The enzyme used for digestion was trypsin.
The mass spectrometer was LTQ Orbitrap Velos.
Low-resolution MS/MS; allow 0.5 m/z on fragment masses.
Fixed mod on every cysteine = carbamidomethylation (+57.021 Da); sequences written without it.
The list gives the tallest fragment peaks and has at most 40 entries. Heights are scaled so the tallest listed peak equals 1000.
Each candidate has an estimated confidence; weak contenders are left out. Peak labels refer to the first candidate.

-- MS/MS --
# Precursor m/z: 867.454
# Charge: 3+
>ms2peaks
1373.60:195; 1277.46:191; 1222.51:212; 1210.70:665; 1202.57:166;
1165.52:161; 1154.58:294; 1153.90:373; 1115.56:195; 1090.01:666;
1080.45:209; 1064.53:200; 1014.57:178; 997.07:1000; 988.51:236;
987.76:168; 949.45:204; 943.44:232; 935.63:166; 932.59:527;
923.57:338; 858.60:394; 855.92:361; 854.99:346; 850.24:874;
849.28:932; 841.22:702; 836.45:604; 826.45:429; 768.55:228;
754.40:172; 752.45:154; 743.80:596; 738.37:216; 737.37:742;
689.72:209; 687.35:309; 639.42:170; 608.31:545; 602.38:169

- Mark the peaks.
  y_4 608.31, y_5 +E 737.37, y_6 +V 836.45, y_7 +L 949.45, y_8 +D 1064.53, y_9 +T 1165.52, y_10 +G 1222.51, y_14 2+ 849.28, y_19 3+ 754.40, b_11 1277.46, b_11 2+ 639.42, b_12 2+ +T 689.72, b_15 2+ +GTD 826.45, b_17 2+ +LV 932.59, b_18 2+ +E 997.07, b_19 2+ +W 1090.01, b_20 2+ +Q 1153.90, b_21 2+ +L 1210.70, b_17-H2O 2+ 923.57, y_5 isotope 738.37

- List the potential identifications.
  {"LQVEHPVTEMITGTDLVEWQLR[+6.0201]": "confident"}

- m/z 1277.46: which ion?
  The peak at m/z 1277.46 comes from b_11, that is, the first 11 residues (LQVEHPVTEMI), charge 1+.

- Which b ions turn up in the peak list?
  b11, b12, b15, b17, b18, b19, b20 and b21.